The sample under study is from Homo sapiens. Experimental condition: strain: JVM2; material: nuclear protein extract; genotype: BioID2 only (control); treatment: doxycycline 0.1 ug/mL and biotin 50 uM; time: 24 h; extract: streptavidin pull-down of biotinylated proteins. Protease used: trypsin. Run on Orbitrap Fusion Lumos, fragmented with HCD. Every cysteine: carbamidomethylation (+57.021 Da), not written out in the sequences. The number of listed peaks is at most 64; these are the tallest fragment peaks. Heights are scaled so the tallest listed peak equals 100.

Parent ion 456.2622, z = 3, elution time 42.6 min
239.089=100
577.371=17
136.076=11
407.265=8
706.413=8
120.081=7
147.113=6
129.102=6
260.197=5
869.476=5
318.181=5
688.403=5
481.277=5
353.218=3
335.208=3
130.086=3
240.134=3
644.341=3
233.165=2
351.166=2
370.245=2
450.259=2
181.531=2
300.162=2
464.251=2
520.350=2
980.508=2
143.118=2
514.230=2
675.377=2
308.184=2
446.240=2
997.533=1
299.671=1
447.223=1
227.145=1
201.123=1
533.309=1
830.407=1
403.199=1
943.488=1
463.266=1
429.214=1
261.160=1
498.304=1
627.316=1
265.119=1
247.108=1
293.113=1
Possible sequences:
1. QKLQYEGIFIK, near certain
Chemical formula: C65H103N15O17; Monoisotopic mass: 1365.7656 Da; Precursor error: -0.6 ppm; Share of listed intensity explained: 49%; Organism: Homo sapiens; Precursor neutral mass: 1365.765 Da
Peak assignments:
y5: 577.371
Imm-Y: 136.076
y3: 407.265
y6: 706.413
b2-H2O++: 120.081
y1: 147.113
y1-H2O: 129.102
y2: 260.197
y7: 869.476
int(GIF): 318.181
y6-H2O: 688.403
b4-NH3: 481.277
b3-NH3: 353.218
y1-NH3: 130.086
b2-NH3: 240.134
b5-NH3: 644.341
int(IF-CO): 233.165
b3: 370.245
parent-H2O+++: 450.259
y4: 520.350
y8-NH3: 980.508
y8: 997.533
int(EGIF): 447.223
int(KLQY): 533.309
b7-NH3: 830.407
b8-NH3: 943.488
int(IF): 261.160
b4: 498.304
int(YE-CO): 265.119
int(YE): 293.113